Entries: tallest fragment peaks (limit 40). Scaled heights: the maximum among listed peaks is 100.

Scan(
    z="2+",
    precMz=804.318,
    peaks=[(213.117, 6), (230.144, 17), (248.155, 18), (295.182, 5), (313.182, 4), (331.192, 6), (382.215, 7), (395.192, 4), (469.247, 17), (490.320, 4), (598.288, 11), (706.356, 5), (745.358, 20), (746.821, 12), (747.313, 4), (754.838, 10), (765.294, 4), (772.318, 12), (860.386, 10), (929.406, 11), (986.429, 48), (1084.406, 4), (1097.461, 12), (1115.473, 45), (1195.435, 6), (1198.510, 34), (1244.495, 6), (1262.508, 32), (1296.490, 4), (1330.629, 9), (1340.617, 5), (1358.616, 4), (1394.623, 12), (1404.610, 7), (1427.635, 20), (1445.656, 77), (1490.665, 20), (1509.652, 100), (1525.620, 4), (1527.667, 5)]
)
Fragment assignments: b2-H2O at 230.144 | b2 at 248.155 | y3 at 295.182 | b3-CH4SO at 331.192 | y4 at 382.215 | b3 at 395.192 | y5 at 469.247 | y6 at 598.288 | y7 at 745.358 | prec-CH4SO^2+ at 772.318 | y8 at 860.386 | y9-H3PO4 at 929.406 | y10-H3PO4 at 986.429 | y10 at 1084.406 | y11-H3PO4 at 1115.473 | y11-H2O at 1195.435 | y12-H3PO4 at 1262.508 | y12-CH4SO at 1296.490 | y13-H3PO4 at 1394.623
Possible sequences:
1. DK[Label:2H(4)]M[Oxidation]EGS[Phospho]DFESSGGR[Label:13C(6)] | high
Bonds covered: 9 of 13 | Protein match: Inhibitor of growth protein 5 (ING5, Q8WYH8) | Position in protein: 113-126

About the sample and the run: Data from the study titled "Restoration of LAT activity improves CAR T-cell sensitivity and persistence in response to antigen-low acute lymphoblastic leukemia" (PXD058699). Sample organism: Homo sapiens. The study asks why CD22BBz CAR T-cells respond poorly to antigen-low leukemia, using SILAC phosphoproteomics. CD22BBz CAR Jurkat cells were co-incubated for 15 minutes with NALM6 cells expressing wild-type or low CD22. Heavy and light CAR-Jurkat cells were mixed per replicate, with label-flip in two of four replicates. Enzymatic digestion was performed using trypsin. Analysis was carried out on Q Exactive HF-X. Where isotope peaks gave a fragment's charge, it was converted to its singly charged m/z.